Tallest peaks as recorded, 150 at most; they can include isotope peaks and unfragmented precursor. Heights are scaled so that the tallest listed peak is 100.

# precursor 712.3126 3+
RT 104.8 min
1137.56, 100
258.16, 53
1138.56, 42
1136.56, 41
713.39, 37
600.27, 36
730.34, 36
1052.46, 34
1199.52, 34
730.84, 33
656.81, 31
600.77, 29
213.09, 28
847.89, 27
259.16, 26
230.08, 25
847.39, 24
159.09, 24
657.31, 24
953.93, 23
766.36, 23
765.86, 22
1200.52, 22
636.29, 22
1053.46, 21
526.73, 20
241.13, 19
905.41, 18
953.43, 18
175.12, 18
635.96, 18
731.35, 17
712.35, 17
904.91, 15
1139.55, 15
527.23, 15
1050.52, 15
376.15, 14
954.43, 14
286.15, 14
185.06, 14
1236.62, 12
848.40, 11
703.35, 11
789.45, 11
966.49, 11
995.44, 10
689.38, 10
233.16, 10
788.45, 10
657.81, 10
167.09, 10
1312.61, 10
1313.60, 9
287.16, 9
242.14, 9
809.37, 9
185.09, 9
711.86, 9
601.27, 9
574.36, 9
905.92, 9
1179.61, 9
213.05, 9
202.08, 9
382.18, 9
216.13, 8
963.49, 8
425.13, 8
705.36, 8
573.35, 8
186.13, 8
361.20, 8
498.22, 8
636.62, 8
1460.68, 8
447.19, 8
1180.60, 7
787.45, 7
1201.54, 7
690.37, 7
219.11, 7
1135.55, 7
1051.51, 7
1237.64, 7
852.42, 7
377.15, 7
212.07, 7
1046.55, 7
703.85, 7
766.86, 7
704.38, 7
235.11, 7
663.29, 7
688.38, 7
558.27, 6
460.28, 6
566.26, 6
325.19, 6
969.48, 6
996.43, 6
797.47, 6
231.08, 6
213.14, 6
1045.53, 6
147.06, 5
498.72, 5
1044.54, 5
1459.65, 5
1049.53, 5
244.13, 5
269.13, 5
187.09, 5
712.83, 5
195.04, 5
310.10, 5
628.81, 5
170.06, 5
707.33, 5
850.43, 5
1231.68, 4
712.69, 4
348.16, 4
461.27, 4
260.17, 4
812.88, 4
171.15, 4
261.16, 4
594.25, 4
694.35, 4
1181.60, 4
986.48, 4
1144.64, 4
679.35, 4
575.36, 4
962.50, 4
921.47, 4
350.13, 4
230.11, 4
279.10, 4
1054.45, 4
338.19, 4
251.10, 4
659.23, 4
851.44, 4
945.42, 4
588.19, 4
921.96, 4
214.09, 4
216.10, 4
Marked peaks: 175.12 [y1] | 338.19 [y2] | 558.27 [y4] | 809.37 [y6] | 995.44 [y8] | 498.22 [y8 2+] | 1052.46 [y9] | 526.73 [y9 2+] | 1199.52 [y10] | 600.27 [y10 2+] | 1312.61 [y11] | 656.81 [y11 2+] | 730.34 [y12 2+] | 765.86 [y13 2+] | 847.39 [y14 2+] | 904.91 [y15 2+] | 953.43 [y16 2+] | 635.96 [y16 3+] | 230.08 [b2] | 212.07 [b2-H2O] | 213.05 [b2-NH3] | 310.10 [b3-NH3] | 425.13 [b4-NH3] | 588.19 [b5-NH3] | 659.23 [b6-NH3] | 202.08 [a2] | 350.13 [DYA internal] | 376.15 [PDY internal] | 382.18 [YAF internal] | 447.19 [PDYA internal] | 231.08 [b2 M+1] | 377.15 [PDY internal M+1] | 498.72 [y8 2+ M+1] | 527.23 [y9 2+ M+1] | 600.77 [y10 2+ M+1] | 601.27 [y10 2+ M+2] | 636.29 [y16 3+ M+1] | 636.62 [y16 3+ M+2] | 657.31 [y11 2+ M+1] | 657.81 [y11 2+ M+2] | 730.84 [y12 2+ M+1] | 731.35 [y12 2+ M+2] | 766.36 [y13 2+ M+1] | 766.86 [y13 2+ M+2] | 847.89 [y14 2+ M+1] | 848.40 [y14 2+ M+2] | 905.41 [y15 2+ M+1] | 905.92 [y15 2+ M+2] | 953.93 [y16 2+ M+1] | 954.43 [y16 2+ M+2] | 996.43 [y8 M+1] | 1053.46 [y9 M+1] | 1200.52 [y10 M+1] | 1313.60 [y11 M+1]
Best match: DNPDYAFLFGGEGH[Carbamidomethyl]GYYR
Match confidence: favoured, 70%
Neutral mass: 2133.916 Da

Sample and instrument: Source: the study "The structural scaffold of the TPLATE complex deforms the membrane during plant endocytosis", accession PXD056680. The sample under study is from Arabidopsis thaliana. For digestion, trypsin was used.